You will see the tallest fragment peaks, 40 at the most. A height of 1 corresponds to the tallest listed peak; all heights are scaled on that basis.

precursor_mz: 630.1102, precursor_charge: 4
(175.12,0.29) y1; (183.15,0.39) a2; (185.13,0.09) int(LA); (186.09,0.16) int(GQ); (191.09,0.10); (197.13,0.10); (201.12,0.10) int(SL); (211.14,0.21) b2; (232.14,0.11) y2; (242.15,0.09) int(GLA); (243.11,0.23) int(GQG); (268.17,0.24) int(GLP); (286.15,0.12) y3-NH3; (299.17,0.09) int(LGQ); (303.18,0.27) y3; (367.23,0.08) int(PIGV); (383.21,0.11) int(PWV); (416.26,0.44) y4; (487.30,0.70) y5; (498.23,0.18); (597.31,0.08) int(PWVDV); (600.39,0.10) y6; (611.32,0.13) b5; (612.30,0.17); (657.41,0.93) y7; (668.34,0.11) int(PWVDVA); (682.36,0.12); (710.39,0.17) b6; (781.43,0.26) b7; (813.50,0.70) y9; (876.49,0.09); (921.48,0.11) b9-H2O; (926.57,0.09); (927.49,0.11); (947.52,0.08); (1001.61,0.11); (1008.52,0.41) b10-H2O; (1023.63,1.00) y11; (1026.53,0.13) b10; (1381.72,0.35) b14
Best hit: IPWVDVATGSLGQGLPIGVGLALAGR
Est. probability: 99%
Molecular formula: C115H189N31O32
Matched intensity: 88%
Bonds covered: 15 of 25
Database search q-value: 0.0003
From protein: Transketolase 2 (tktB, A0ABY3YVY9)
Location: 117-142
Protein's organism: Streptomyces rimosus
Neutral mass: 2516.412 Da
Order not shown by the fragments: I1-P2, W3-D5, T8-S10, L11-G14, P16-I17, G18-V19

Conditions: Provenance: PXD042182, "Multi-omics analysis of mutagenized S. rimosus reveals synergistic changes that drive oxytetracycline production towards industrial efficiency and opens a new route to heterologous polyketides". Sampled organism(s): Streptomyces rimosus subsp. rimosus. Conditions of this sample: material: cells. Proteins were proteolysed with trypsin. Instrument for these spectra: Q Exactive HF. Where isotope peaks gave a fragment's charge, it was converted to its singly charged m/z.